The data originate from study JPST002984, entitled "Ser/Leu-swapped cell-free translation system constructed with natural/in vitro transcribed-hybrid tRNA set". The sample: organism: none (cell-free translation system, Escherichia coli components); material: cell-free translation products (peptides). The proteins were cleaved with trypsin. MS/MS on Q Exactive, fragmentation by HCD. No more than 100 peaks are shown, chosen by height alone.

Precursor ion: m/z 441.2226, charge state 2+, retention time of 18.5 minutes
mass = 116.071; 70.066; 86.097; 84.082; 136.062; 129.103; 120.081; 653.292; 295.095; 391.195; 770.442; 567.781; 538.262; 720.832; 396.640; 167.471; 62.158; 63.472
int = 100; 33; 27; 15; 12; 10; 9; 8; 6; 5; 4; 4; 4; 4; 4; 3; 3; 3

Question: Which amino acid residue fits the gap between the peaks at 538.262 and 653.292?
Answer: The difference is 115.030, which corresponds to aspartate (D), residue mass 115.027.

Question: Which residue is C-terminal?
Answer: P = proline.

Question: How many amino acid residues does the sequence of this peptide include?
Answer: The peptide is 7 residues long.

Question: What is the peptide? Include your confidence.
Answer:
1. KFDFDLP 0.95

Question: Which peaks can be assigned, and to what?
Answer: y1 = 116.071 | b3 = 391.195 | b4 = 538.262 | b5 = 653.292 | immonium P = 70.066 | immonium K-NH3 = 84.082 | immonium L/I = 86.097 | immonium F = 120.081